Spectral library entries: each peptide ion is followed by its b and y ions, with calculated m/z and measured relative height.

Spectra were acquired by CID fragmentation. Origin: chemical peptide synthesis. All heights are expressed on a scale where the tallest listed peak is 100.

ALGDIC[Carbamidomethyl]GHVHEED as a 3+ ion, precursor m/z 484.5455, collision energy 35
-----
[134.04,1] "y1"
[185.13,4] "b2"
[242.15,1] "b3"
[263.09,1] "y2"
[357.18,1] "b4"
[383.16,1] "y6++"
[392.13,1] "y3"
[411.67,1] "y7++"
[412.69,1] "b8++"
[470.26,1] "b5"
[491.69,1] "y8++"
[529.19,1] "y4"
[530.75,1] "b10++"
[548.23,2] "y9++"
[595.27,1] "b11++"
[605.74,1] "y10++"
[628.26,1] "y5"
[630.29,1] "b6"
[634.25,100] "y11++"
[659.80,1] "b12++"
[687.31,1] "b7"
[690.80,3] "y12++"
[765.32,1] "y6"
[822.34,1] "y7"
[824.37,1] "b8"
[982.37,1] "y8"
-----

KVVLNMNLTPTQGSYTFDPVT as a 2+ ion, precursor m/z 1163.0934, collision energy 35
-----
[327.24,1] "b3"
[431.21,4] "y4"
[440.32,3] "b4"
[554.37,2] "b5"
[578.28,1] "y5"
[606.34,1] "b11++"
[670.37,1] "b12++"
[679.33,7] "y6"
[685.41,8] "b6"
[742.40,2] "b14++"
[799.45,4] "b7"
[842.39,6] "y7"
[874.46,4] "b16++"
[912.53,38] "b8"
[929.43,5] "y8"
[947.99,7] "b17++"
[986.45,10] "y9"
[1005.50,18] "b18++"
[1013.58,95] "b9"
[1054.03,9] "b19++"
[1103.56,38] "b20++"
[1114.51,12] "y10"
[1211.68,8] "b11"
[1215.55,5] "y11"
[1312.61,100] "y12"
[1339.74,23] "b12"
[1396.76,6] "b13"
[1413.65,30] "y13"
[1483.79,5] "b14"
[1526.74,5] "y14"
[1640.78,3] "y15"
[1646.86,11] "b15"
[1747.90,6] "b16"
[1771.82,2] "y16"
[1885.86,3] "y17"
[1894.97,8] "b17"
[1998.95,2] "y18"
-----

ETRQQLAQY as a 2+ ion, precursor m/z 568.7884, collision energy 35
-----
[182.08,7] "y1"
[231.10,1] "b2"
[258.13,1] "b4++"
[310.14,21] "y2"
[322.16,1] "b5++"
[378.70,2] "b6++"
[381.18,17] "y3"
[387.20,4] "b3"
[414.22,6] "b7++"
[453.74,1] "y7++"
[478.25,100] "b8++"
[494.26,7] "y4"
[504.27,1] "y8++"
[515.26,3] "b4"
[622.32,2] "y5"
[643.32,8] "b5"
[750.38,3] "y6"
[756.40,30] "b6"
[827.44,38] "b7"
[906.48,2] "y7"
[955.50,7] "b8"
[1007.53,1] "y8"
-----

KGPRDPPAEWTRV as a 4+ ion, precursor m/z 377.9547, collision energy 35
-----
[118.09,1] "y1"
[137.60,1] "y2++"
[142.09,1] "b3++"
[147.10,1] "b4+++"
[185.44,1] "b5+++"
[186.12,1] "b2"
[188.12,2] "y3++"
[217.79,1] "b6+++"
[220.14,1] "b4++"
[250.14,5] "b7+++"
[274.19,9] "y2"
[277.66,10] "b5++"
[281.16,33] "y4++"
[283.18,1] "b3"
[326.18,22] "b6++"
[345.68,4] "y5++"
[374.71,1] "b7++"
[375.24,1] "y3"
[381.20,1] "y6++"
[409.55,1] "y10+++"
[410.23,100] "b8++"
[412.54,4] "b11+++"
[429.73,1] "y7++"
[439.28,1] "b4"
[460.91,2] "y12+++"
[464.58,11] "b12+++"
[474.75,96] "b9++"
[478.25,2] "y8++"
[554.30,5] "b5"
[561.31,39] "y4"
[567.79,2] "b10++"
[618.31,1] "b11++"
[651.36,2] "b6"
[690.36,1] "y5"
[696.36,1] "b12++"
[748.41,1] "b7"
[761.39,1] "y6"
[819.45,1] "b8"
-----

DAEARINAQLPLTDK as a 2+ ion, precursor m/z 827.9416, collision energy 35
-----
[262.14,3] "y2"
[316.11,1] "b3"
[363.19,11] "y3"
[387.15,1] "b4"
[421.21,1] "b8++"
[443.26,1] "y8++"
[476.27,2] "y4"
[485.24,1] "b9++"
[500.28,1] "y9++"
[541.78,2] "b10++"
[543.25,4] "b5"
[556.82,1] "y10++"
[573.32,62] "y5"
[590.31,2] "b11++"
[646.85,1] "b12++"
[656.34,3] "b6"
[670.39,50] "y12++"
[686.41,13] "y6"
[697.38,1] "b13++"
[734.91,4] "y13++"
[754.89,2] "b14++"
[770.38,75] "b7"
[770.43,75] "y14++"
[814.47,3] "y7"
[841.42,5] "b8"
[885.50,4] "y8"
[969.47,23] "b9"
[999.55,5] "y9"
[1082.56,100] "b10"
[1112.63,4] "y10"
[1179.61,2] "b11"
[1268.73,1] "y11"
[1292.70,16] "b12"
[1339.77,1] "y12"
[1393.74,7] "b13"
[1468.81,1] "y13"
[1508.77,12] "b14"
[1539.85,1] "y14"
-----

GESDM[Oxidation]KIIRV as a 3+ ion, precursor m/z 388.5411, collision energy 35
-----
[118.09,1] "y1"
[187.07,13] "b2"
[194.14,1] "y3++"
[250.68,1] "y4++"
[274.10,2] "b3"
[274.19,2] "y2"
[314.73,1] "y5++"
[332.63,1] "b6++"
[387.27,1] "y3"
[388.25,2] "y6++"
[389.13,1] "b4"
[389.18,1] "b7++"
[445.72,3] "b8++"
[445.76,3] "y7++"
[489.28,100] "y8++"
[500.36,4] "y4"
[523.77,1] "b9++"
[536.17,1] "b5"
[553.80,1] "y9++"
[628.45,1] "y5"
[664.26,1] "b6"
[775.49,1] "y6"
[777.34,1] "b7"
[890.43,1] "b8"
[890.51,1] "y7"
-----

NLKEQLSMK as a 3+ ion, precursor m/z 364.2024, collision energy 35
-----
[147.11,17] "y1"
[183.10,13] "y3++"
[228.13,13] "b2"
[239.64,3] "y4++"
[243.14,8] "b4++"
[278.15,11] "y2"
[307.17,12] "b5++"
[356.23,43] "b3"
[365.19,4] "y3"
[368.19,2] "y6++"
[432.24,100] "y7++"
[472.75,26] "b8++"
[478.27,12] "y4"
[485.27,6] "b4"
[488.78,19] "y8++"
[606.33,1] "y5"
[613.33,3] "b5"
[726.41,1] "b6"
[735.37,1] "y6"
[813.45,1] "b7"
-----

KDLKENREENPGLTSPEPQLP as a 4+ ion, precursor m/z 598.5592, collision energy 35
-----
[179.11,1] "b3++"
[205.46,1] "b5+++"
[229.15,4] "y2"
[243.16,2] "b4++"
[243.47,2] "b6+++"
[244.13,1] "b2"
[295.50,1] "b7+++"
[338.52,1] "b8+++"
[357.21,2] "y3"
[381.53,2] "b9+++"
[419.55,1] "b10+++"
[454.27,7] "y4"
[470.90,6] "b12+++"
[485.31,15] "b4"
[508.60,12] "b13+++"
[542.28,32] "b14+++"
[571.29,100] "b15+++"
[571.79,100] "b9++"
[583.31,15] "y5"
[614.35,3] "b5"
[628.82,2] "b10++"
[646.66,21] "b17+++"
[677.34,3] "b11++"
[679.01,4] "y18+++"
[680.36,40] "y6"
[705.85,5] "b12++"
[721.69,89] "b19+++"
[728.39,5] "b6"
[762.39,17] "b13++"
[767.39,7] "y7"
[832.42,5] "y15++"
[856.43,11] "b15++"
[868.44,4] "y8"
[884.49,1] "b7"
[889.44,1] "y16++"
[904.96,1] "b16++"
[969.48,5] "b17++"
[981.53,1] "y9"
[1013.54,1] "b8"
[1018.01,1] "y18++"
[1074.55,1] "y19++"
[1082.04,4] "b19++"
[1132.06,1] "y20++"
[1135.60,1] "y11"
[1138.58,1] "b20++"
[1256.62,1] "b10"
[1410.70,1] "b12"
-----

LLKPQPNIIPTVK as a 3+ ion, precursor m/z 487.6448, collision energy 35
-----
[147.11,1] "y1"
[178.14,1] "b3++"
[222.64,1] "y4++"
[227.18,9] "b2"
[246.18,1] "y2"
[279.19,1] "y5++"
[290.69,1] "b5++"
[335.73,1] "y6++"
[339.22,2] "b6++"
[347.23,1] "y3"
[355.27,1] "b3"
[392.75,1] "y7++"
[396.24,7] "b7++"
[441.28,27] "y8++"
[444.28,20] "y4"
[452.78,10] "b8++"
[505.31,1] "y9++"
[509.33,3] "b9++"
[553.83,13] "y10++"
[557.37,15] "y5"
[580.38,12] "b5"
[617.88,100] "y11++"
[670.45,9] "y6"
[674.42,22] "y12++"
[677.43,1] "b6"
[784.49,2] "y7"
[791.48,2] "b7"
[881.55,2] "y8"
[904.56,2] "b8"
[1017.65,1] "b9"
[1106.66,1] "y10"
-----

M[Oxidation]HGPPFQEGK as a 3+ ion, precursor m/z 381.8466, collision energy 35
-----
[143.05,1] "b2++"
[147.11,4] "y1"
[167.09,1] "y3++"
[204.13,10] "y2"
[220.09,5] "b4++"
[231.12,7] "y4++"
[268.62,52] "b5++"
[285.10,3] "b2"
[304.66,1] "y5++"
[333.18,34] "y3"
[342.12,81] "b3"
[342.15,81] "b6++"
[353.18,16] "y6++"
[401.71,3] "y7++"
[406.18,29] "b7++"
[430.22,10] "y8++"
[439.18,21] "b4"
[461.24,100] "y4"
[470.70,18] "b8++"
[499.21,7] "b9++"
[536.23,6] "b5"
[608.30,23] "y5"
[683.30,6] "b6"
[705.36,11] "y6"
[811.36,1] "b7"
-----

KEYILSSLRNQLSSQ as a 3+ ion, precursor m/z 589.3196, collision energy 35
-----
[211.11,1] "b3++"
[234.11,8] "y2"
[258.14,1] "b2"
[321.14,11] "y3"
[324.19,1] "b5++"
[367.71,1] "b6++"
[411.22,1] "b7++"
[421.21,1] "b3"
[434.22,5] "y4"
[467.77,1] "b8++"
[473.26,1] "y8++"
[516.78,1] "y9++"
[534.29,1] "b4"
[545.82,7] "b9++"
[560.29,2] "y10++"
[562.28,2] "y5"
[602.84,2] "b10++"
[616.83,1] "y11++"
[647.38,1] "b5"
[666.87,12] "b11++"
[673.38,1] "y12++"
[676.33,3] "y6"
[723.41,100] "b12++"
[734.41,1] "b6"
[754.91,1] "y13++"
[766.93,38] "b13++"
[810.44,55] "b14++"
[819.43,1] "y14++"
[821.44,1] "b7"
[832.43,1] "y7"
[934.52,1] "b8"
[945.51,1] "y8"
[1032.54,1] "y9"
[1119.58,1] "y10"
[1204.67,1] "b10"
-----

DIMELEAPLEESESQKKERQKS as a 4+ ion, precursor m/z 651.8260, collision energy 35
-----
[216.45,3] "y5+++"
[229.12,67] "b2"
[234.14,4] "y2"
[259.15,1] "y6+++"
[324.18,1] "y5++"
[344.54,3] "y8+++"
[360.16,25] "b3"
[362.20,2] "y3"
[388.22,1] "y6++"
[416.56,1] "y10+++"
[445.57,1] "y11+++"
[452.27,1] "y7++"
[489.20,48] "b4"
[516.30,6] "y8++"
[518.30,7] "y4"
[531.60,6] "y13+++"
[559.82,9] "y9++"
[569.30,9] "y14+++"
[601.65,38] "y15+++"
[602.29,100] "b5"
[624.34,34] "y10++"
[647.35,1] "y5"
[668.34,86] "y17+++"
[696.33,2] "b18+++"
[731.33,25] "b6"
[732.38,13] "y12++"
[775.44,2] "y6"
[796.90,14] "y13++"
[802.37,8] "b7"
[830.42,5] "y21+++"
[833.75,25] "b21+++"
[853.44,10] "y14++"
[899.42,3] "b8"
[901.97,79] "y15++"
[903.54,18] "y7"
[915.43,3] "b16++"
[937.48,42] "y16++"
[1002.01,19] "y17++"
[1012.50,1] "b9"
[1031.60,1] "y8"
[1058.55,67] "y18++"
[1118.63,1] "y9"
[1141.54,1] "b10"
[1188.59,1] "y20++"
[1247.67,1] "y10"
[1357.62,1] "b12"
-----

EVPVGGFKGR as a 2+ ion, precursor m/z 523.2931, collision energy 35
-----
[175.12,1] "y1"
[229.12,2] "b2"
[232.14,1] "y2"
[282.67,1] "y5++"
[311.18,3] "y6++"
[326.17,1] "b3"
[360.24,1] "y3"
[360.71,2] "y7++"
[407.73,1] "b8++"
[409.24,100] "y8++"
[425.24,1] "b4"
[436.24,1] "b9++"
[458.77,7] "y9++"
[482.26,1] "b5"
[507.30,1] "y4"
[539.28,1] "b6"
[564.33,2] "y5"
[621.35,12] "y6"
[686.35,1] "b7"
[720.42,2] "y7"
[814.45,1] "b8"
[817.47,12] "y8"
[871.47,1] "b9"
[916.54,1] "y9"
-----